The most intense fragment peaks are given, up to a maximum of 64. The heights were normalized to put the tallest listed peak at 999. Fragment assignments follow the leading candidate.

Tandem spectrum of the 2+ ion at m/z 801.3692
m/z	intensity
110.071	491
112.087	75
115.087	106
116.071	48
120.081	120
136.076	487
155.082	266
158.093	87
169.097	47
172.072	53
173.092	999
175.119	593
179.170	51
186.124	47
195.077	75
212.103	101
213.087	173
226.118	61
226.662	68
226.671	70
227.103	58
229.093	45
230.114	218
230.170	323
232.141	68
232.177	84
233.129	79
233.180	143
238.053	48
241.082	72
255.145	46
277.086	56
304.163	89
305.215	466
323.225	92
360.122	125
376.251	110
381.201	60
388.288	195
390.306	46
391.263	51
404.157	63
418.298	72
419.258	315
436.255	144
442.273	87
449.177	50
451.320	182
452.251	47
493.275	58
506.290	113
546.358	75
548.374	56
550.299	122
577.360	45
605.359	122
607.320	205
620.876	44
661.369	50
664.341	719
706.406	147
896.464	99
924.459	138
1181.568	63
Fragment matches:
m/z 136.076: Y immonium
m/z 155.082: y2-H2O
m/z 172.072: internal GGG
m/z 173.092: y2
m/z 212.103: y3-H2O
m/z 229.093: internal GGN
m/z 230.114: y3
m/z 305.215: intact tag
m/z 391.263: a1
m/z 419.258: b1
m/z 550.299: b2
m/z 607.320: b3
m/z 664.341: b4
m/z 896.464: a6
m/z 924.459: b6
Rank 1: [TMTpro]-NMGGPYGGGNYGPG (99%)
Elemental formula: C63[13C]7H101N17[15N]2O22S | Precursor mass error: -1.6 ppm | Protein match: Heterogeneous nuclear ribonucleoproteins A2/B1 (HNRNPA2B1, P22626) | Location: 326-339 | Neutral mass: 1600.724 Da | Specificity: one end was not made by the enzyme | Order not fixed by the main ion series: P5-Y6, G7-Y11, P13-G14

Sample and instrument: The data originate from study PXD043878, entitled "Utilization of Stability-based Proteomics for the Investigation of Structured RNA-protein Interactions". Sample: Homo sapiens. Sample details: strain: LNCaP; material: nuclear lysate. The digesting enzyme was trypsin. Spectra were recorded on Orbitrap Exploris 480 using HCD fragmentation.